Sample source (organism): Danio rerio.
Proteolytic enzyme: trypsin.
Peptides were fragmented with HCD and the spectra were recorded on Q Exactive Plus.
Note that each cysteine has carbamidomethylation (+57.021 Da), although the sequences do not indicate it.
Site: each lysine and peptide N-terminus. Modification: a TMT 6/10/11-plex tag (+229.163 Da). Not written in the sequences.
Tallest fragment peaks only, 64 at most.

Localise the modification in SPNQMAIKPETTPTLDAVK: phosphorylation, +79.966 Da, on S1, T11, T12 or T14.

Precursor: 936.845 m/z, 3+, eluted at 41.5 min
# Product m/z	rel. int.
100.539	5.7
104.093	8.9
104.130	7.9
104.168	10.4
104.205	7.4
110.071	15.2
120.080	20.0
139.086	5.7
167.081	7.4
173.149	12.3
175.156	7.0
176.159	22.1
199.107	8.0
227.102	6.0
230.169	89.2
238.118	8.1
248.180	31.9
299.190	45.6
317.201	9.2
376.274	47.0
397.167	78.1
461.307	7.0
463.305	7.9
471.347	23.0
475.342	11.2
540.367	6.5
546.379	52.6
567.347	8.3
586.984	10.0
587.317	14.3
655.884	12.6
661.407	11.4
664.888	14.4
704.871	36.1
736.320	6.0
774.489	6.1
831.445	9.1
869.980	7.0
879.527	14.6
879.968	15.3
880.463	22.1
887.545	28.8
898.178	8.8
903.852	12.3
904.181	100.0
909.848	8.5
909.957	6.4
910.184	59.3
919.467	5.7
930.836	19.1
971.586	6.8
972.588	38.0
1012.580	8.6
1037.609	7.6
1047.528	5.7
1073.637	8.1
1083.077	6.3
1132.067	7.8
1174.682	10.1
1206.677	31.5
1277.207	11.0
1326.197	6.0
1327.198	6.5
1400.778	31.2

With the modification on S1 there is a fit to b1+ at 397.167, b8++ at 704.871 and y18++ at 1206.677; with it on T11 there is not. A fit to b1+ at 397.167, b8++ at 704.871 and y18++ at 1206.677 is obtained with S1 and not with T12. b1+ at 397.167, b8++ at 704.871 and y7+ at 972.588 can be explained by S1 but not by T14. Assigned site S1: S[Phospho]PNQMAIKPETTPTLDAVK.

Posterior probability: 0.99
Annotation:
376.27	y1+
475.34	y2+
546.38	y3+
661.41	y4+
774.49	y5+
972.59	y7+
1073.64	y8+
1174.68	y9+
1400.78	y11+
879.53	y12++
971.59	y14++
1206.68	y18++
397.17	b1+
736.32	b4+
704.87	b8++
1132.07	b16++
655.88	b8-H3PO4++
869.98	b12-H3PO4++
909.96	b12-H2O++
1083.08	b16-H3PO4++
904.18	parent-H3PO4+++
930.84	parent-H2O+++
199.11	int(TP)
227.10	int(PE)
471.35	int(IK)
230.17	cleaved tag